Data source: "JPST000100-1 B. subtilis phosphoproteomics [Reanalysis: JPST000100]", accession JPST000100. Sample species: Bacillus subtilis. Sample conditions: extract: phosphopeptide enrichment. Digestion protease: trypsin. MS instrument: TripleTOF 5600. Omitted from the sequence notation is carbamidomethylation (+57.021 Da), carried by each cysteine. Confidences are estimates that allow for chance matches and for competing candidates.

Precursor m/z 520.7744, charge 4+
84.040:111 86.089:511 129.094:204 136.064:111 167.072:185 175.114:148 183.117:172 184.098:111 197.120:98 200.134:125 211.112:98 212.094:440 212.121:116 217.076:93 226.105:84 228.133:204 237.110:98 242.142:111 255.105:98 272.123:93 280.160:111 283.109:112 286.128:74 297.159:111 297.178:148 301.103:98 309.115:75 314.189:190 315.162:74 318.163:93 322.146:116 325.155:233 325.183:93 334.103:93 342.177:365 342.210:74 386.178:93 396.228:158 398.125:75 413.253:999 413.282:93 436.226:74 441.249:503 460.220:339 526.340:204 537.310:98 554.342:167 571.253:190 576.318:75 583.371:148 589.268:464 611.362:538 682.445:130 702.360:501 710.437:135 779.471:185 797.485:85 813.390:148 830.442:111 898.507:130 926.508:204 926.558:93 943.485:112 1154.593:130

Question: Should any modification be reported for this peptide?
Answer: None.

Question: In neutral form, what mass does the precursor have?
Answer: Multiplying (m/z − 1.00728) by 4 gives a neutral mass of 2079.068 Da.

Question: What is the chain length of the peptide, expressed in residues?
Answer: Number of residues: 19.

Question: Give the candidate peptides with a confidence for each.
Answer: RANVLGVSEPNIQIEGNNR
Certainty: secure, 99%
Other possibilities: none close

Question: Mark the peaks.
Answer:
mz,ion
286.13,y5-18^2+
297.18,b6-18^2+
314.19,a3
325.16,b3-17
386.18,y3-17
441.25,b4
460.22,y4
537.31,b5-17
554.34,b5
571.25,y5-18
583.37,a6
589.27,y5
611.36,b6
702.36,y6
710.44,b7
813.39,y7-17
830.44,b16-18^2+
898.51,a9
926.51,b9
943.49,y8
1154.59,y10

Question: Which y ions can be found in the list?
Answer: y4, y5, y6, y8 and y10.